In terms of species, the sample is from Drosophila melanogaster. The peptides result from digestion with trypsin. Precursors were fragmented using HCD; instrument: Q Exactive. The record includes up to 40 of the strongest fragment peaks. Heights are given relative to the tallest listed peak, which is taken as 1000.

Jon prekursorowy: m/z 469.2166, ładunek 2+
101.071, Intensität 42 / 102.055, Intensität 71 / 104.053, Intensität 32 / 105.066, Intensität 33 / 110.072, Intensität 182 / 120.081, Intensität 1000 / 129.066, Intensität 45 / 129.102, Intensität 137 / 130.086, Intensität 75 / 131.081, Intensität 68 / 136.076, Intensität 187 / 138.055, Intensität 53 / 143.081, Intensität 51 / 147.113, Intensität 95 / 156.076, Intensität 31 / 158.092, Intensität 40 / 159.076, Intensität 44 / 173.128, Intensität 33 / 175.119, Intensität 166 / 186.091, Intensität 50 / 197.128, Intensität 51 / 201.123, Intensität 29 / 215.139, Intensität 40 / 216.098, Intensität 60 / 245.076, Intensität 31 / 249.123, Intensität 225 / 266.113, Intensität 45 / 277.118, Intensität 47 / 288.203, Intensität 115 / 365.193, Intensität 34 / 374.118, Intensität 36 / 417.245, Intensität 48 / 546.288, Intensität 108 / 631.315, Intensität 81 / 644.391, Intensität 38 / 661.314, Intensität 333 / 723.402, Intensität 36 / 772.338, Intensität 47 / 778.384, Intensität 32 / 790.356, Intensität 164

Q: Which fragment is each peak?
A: {"120.081": "Imm-F", "661.314": "y5", "249.123": "a2", "175.119": "y1", "790.356": "y6", "288.203": "y2", "546.288": "y4", "102.055": "Imm-E", "417.245": "y3", "277.118": "b2", "158.092": "y1-17", "374.118": "int(EDE)", "245.076": "int(ED)"}

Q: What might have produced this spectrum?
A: FEDEELR
Chance of being right: 0.99